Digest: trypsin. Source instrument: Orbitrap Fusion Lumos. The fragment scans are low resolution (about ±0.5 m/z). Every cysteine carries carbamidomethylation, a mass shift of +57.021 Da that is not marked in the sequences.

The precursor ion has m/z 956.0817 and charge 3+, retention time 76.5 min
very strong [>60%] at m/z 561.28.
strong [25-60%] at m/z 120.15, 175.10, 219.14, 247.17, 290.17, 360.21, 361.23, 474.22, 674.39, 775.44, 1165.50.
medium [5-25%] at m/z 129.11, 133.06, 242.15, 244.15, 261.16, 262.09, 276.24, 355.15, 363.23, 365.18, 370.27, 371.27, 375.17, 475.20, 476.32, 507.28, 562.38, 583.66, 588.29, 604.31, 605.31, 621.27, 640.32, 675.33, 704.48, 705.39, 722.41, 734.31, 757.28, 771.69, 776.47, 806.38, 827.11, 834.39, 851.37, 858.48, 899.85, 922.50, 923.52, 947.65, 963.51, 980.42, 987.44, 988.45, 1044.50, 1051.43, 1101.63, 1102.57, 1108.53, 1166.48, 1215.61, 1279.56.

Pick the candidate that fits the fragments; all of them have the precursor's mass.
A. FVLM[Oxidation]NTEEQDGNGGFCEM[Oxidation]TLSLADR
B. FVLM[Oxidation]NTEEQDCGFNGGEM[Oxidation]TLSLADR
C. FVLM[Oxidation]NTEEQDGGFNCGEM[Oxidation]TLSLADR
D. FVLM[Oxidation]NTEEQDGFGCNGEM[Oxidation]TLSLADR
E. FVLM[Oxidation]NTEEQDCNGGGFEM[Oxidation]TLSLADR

FVLM[Oxidation]NTEEQDCGFNGGEM[Oxidation]TLSLADR, candidate B.

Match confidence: confident
Peak assignments: y1 +R at 175.10 | y2 +D at 290.17 | y3 +A at 361.23 | y4 +L at 474.22 | y5 +S at 561.28 | y6 +L at 674.39 | y7 +T at 775.44 | y8 +M[Oxidation] at 922.50 | y9 +E at 1051.43 | y11 +GG at 1165.50 | y12 +N at 1279.56 | y12^2 at 640.32 | b2 +FV at 247.17 | b3 +L at 360.21 | b4 +M[Oxidation] at 507.28 | b5 +N at 621.27 | b6 +T at 722.41 | b8 +EE at 980.42 | b5-NH3 at 604.31 | b7-NH3 at 834.39 | a2 at 219.14 | b7 or b14^2 at 851.37 | y10 or b9 at 1108.53 | imm. F at 120.15 | y4 13C at 475.20 | y5 13C at 562.38 | y6 13C at 675.33 | y7 13C at 776.47 | y8 13C at 923.52 | y11 13C at 1166.48